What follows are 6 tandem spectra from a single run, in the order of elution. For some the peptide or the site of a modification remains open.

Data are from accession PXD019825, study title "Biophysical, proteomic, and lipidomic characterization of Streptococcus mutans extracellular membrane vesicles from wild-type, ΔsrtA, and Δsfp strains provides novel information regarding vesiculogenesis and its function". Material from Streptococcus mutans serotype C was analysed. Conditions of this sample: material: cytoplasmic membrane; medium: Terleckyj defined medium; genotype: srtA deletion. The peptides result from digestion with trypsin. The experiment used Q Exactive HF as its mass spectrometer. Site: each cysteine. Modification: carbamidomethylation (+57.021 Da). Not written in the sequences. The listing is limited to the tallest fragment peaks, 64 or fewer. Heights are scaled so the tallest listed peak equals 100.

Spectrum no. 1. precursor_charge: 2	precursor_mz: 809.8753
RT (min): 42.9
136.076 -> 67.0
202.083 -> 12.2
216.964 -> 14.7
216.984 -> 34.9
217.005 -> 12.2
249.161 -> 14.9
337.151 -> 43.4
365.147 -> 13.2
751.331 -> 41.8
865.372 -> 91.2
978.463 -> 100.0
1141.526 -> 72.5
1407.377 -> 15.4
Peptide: SGGYLYLNGSSGSNSR (confidence 0.90)
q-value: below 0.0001; Precursor neutral mass: 1617.736 Da
Ions assigned: 751.331 y(8); 865.372 y(9); 978.463 y(10); 1141.526 y(11); 202.083 b(3); 365.147 b(4); 337.151 a(4); 136.076 immonium Y

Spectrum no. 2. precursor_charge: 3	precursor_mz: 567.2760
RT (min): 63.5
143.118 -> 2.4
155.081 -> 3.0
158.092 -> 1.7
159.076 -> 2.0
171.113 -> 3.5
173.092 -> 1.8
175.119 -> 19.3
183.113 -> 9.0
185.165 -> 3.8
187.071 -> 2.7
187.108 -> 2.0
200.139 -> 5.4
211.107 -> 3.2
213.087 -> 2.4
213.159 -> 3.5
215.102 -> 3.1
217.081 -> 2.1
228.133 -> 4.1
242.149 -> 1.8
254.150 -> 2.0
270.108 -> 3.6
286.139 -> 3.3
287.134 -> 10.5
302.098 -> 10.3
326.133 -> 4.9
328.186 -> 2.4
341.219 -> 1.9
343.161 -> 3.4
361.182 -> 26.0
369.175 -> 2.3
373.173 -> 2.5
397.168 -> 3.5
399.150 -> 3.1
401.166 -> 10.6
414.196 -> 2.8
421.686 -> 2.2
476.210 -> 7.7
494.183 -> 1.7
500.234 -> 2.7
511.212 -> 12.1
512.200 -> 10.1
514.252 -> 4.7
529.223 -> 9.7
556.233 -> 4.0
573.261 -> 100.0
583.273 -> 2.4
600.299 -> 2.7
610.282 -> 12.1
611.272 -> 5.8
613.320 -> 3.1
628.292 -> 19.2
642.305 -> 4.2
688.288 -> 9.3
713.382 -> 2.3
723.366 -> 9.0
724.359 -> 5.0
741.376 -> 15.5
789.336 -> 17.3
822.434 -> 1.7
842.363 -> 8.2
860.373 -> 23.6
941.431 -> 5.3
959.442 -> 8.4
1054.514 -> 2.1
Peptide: QVDADVLVATDPDADR (confidence 0.99)
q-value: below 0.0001; Precursor neutral mass: 1698.806 Da
Ions assigned: 175.119 y(1); 361.182 y(3); 476.210 y(4); 573.261 y(5); 287.134 y(5)^2; 688.288 y(6); 789.336 y(7); 860.373 y(8); 959.442 y(9); 228.133 b(2); 343.161 b(3); 414.196 b(4); 529.223 b(5); 628.292 b(6); 741.376 b(7); 158.092 y(1)-17; 556.233 y(5)-17; 842.363 y(8)-18; 421.686 y(8)-18^2; 941.431 y(9)-18; 1054.514 y(10)-18; 211.107 b(2)-17; 326.133 b(3)-17; 397.168 b(4)-17; 511.212 b(5)-18; 512.200 b(5)-17; 610.282 b(6)-18; 611.272 b(6)-17; 723.366 b(7)-18; 822.434 b(8)-18; 200.139 a(2); 600.299 a(6); 713.382 a(7); 143.118 int. VA-28; 155.081 int. AT-18; 159.076 int. DA-28; 171.113 int. VA; 173.092 int. AT; 185.165 int. VL-28; 187.071 int. DA; 187.108 int. VD-28; 213.087 int. DP; 213.159 int. VL; 215.102 int. VD; 217.081 int. TD; 286.139 int. VDA; 302.098 int. DAD; 328.186 int. DVL; 399.150 int. DPDA; 401.166 int. VDAD

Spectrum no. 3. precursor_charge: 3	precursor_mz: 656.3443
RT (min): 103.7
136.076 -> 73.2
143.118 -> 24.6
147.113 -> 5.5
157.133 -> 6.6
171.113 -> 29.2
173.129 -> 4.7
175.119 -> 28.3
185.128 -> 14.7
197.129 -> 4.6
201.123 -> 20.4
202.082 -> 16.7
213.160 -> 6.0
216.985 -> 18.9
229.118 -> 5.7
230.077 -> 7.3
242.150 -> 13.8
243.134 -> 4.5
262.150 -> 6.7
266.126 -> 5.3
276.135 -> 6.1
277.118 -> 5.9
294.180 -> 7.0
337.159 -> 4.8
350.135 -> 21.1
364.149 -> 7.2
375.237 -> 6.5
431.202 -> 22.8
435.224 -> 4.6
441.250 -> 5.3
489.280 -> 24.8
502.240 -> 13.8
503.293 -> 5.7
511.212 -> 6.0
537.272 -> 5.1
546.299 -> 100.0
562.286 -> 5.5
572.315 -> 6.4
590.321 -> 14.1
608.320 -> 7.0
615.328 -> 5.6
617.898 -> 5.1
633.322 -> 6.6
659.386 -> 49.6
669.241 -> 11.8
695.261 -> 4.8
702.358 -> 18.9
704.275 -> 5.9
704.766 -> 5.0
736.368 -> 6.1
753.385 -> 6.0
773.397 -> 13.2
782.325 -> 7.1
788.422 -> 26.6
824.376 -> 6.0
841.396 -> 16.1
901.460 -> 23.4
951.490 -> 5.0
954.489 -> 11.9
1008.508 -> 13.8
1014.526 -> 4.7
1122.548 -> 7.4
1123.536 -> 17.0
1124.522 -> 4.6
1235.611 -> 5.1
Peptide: AVAYDIVLNGYELGGGSLR (confidence 0.99)
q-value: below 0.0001; Precursor neutral mass: 1966.011 Da
Ions assigned: 175.119 y(1); 375.237 y(3); 489.280 y(5); 546.299 y(6); 659.386 y(7); 788.422 y(8); 951.490 y(9); 1008.508 y(10); 1122.548 y(11); 171.113 b(2); 242.150 b(3); 633.322 b(6); 773.397 y(15)-17^2; 502.240 b(5)-18; 143.118 a(2); 173.129 int. SL-28; 201.123 int. SL; 202.082 int. GGS; 213.160 int. IV; 229.118 int. DI; 243.134 int. EL; 350.135 int. AYD; 136.076 immonium Y

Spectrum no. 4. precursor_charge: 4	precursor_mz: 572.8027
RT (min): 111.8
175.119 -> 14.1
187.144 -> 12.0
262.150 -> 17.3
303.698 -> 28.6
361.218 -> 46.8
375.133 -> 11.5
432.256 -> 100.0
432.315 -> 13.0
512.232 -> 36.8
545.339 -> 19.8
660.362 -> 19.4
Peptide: MNEIIKNFIEPGLEDLAVSR (confidence 0.90)
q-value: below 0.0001; Precursor neutral mass: 2287.182 Da
Ions assigned: 175.119 y(1); 262.150 y(2); 361.218 y(3); 432.256 y(4); 545.339 y(5); 660.362 y(6); 375.133 b(3); 512.232 int. PGLED

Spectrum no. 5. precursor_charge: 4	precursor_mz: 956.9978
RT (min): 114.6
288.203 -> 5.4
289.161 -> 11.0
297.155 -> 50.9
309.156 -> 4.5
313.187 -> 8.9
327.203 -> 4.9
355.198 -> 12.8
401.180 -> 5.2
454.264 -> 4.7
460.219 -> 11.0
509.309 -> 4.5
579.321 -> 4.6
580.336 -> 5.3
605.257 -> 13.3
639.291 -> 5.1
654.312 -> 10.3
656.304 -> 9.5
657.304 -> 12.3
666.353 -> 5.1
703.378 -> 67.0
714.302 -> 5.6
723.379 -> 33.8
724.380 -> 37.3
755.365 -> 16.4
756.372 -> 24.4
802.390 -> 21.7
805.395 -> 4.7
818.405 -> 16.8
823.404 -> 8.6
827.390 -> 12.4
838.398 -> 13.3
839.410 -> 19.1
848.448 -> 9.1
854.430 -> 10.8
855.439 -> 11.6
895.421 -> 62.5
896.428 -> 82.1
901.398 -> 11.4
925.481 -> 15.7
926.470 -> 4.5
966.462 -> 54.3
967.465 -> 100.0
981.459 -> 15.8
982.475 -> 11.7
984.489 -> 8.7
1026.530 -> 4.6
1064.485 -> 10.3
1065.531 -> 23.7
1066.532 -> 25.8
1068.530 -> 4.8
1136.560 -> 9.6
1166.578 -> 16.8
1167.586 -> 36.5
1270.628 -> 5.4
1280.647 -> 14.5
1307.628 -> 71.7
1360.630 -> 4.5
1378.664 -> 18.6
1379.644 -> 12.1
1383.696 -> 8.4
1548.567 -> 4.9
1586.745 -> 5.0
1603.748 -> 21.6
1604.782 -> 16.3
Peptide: SYYGKDLKDLSIAQLATLAGIPQAPTQYDPYAQPK (confidence 0.90)
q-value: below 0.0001; Precursor neutral mass: 3823.962 Da
Ions assigned: 703.378 y(6); 818.405 y(7); 981.459 y(8); 1307.628 y(11); 654.312 y(11)^2; 1378.664 y(12); 1603.748 y(14); 802.390 y(14)^2; 1065.531 y(20)^2; 714.302 b(6); 827.390 b(7); 1270.628 b(11); 1383.696 b(12); 848.448 b(15)^2; 355.198 y(3)-17; 1360.630 y(12)-18; 1586.745 y(14)-17; 1166.578 b(10)-17; 925.481 b(17)-18^2; 297.155 int. PQA; 313.187 int. IAQ; 460.219 int. PYAQ; 605.257 int. PTQYD

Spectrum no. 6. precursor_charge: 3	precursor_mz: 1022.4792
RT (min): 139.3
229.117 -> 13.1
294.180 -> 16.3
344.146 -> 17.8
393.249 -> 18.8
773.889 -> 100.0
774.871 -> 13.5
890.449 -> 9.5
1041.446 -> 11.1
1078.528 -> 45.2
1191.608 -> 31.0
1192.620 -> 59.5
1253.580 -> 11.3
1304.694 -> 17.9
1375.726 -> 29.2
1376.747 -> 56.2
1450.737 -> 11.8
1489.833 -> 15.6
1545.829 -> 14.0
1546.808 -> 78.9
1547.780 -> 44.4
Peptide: DLDYYNFEGSLTTPPCTEGVNWIVFK (confidence 0.60); something else (confidence 0.40)
Precursor neutral mass: 3064.416 Da
Ions assigned: 294.180 y(2); 393.249 y(3); 1192.620 y(10); 773.889 y(13)^2; 229.117 b(2); 344.146 b(3)